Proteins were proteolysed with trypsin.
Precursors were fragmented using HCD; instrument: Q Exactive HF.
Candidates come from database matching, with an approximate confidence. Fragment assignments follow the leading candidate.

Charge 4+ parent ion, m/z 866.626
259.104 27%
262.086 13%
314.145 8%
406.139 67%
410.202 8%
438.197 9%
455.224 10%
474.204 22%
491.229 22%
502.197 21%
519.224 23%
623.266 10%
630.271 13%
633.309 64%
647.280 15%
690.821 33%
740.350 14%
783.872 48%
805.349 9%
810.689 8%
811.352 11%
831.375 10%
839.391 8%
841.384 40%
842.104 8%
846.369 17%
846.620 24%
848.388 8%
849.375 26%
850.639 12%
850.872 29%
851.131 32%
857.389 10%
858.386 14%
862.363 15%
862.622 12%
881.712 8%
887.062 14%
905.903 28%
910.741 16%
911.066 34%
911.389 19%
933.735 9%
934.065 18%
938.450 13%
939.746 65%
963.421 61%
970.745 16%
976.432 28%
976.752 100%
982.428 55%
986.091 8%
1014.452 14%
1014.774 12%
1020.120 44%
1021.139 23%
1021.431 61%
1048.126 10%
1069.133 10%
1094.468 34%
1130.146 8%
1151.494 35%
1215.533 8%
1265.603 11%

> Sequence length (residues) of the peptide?
It contains 33 residues.

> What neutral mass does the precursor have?
Take the m/z, subtract 1.00728, multiply what remains by 4, and you get 3462.475 Da.

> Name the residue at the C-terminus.
Lysine, symbol K.

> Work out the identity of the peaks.
841.38 y9, 938.45 y10 +P, 1265.60 y13 +GNR, 633.31 y13^2+, 690.82 y14^2+ +D, 740.35 y15^2+ +V, 783.87 y16^2+ +S, 905.90 y18^2+ +ED, 963.42 y19^2+ +D, 1094.47 y21^2+ +FD, 1151.49 y22^2+ +N, 1215.53 y23^2+ +K, 810.69 y23^3+, 887.06 y25^3+ +ND, 910.74 y26^3+ +A, 939.75 y27^3+ +S, 982.43 y28^3+ +Q, 1020.12 y29^3+ +I, 1069.13 y30^3+ +M[+15.9949], 259.10 b3 +SGN, 406.14 b4 +M[+15.9949], 519.22 b5 +I, 647.28 b6 +Q, 805.35 b8 +SA, 1014.77 b29^3+, 455.22 b5-CH4SO, 502.20 b5-NH3, 630.27 b12-NH3^2+, 491.23 a5, 862.36 parent-NH3^4+, 262.09 internal NM[+15.9949]

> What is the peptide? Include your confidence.
1) SGNM[+15.9949]IQSANDKNFDDEDSVDGNRPSSASSTSSK (0.99)

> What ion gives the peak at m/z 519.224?
The ion at m/z 519.224 is b5, corresponding to the first 5 residues (SGNMI), charge 1+.

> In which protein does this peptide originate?
CLIP-associating protein 1 (CLASP1, Q7Z460), residues 229 to 261.

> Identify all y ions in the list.
y9, y10, y13, y14, y15, y16, y18, y19, y21, y22, y23, y25, y26, y27, y28, y29 and y30.

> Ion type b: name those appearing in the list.
b3, b4, b5, b6, b8 and b29.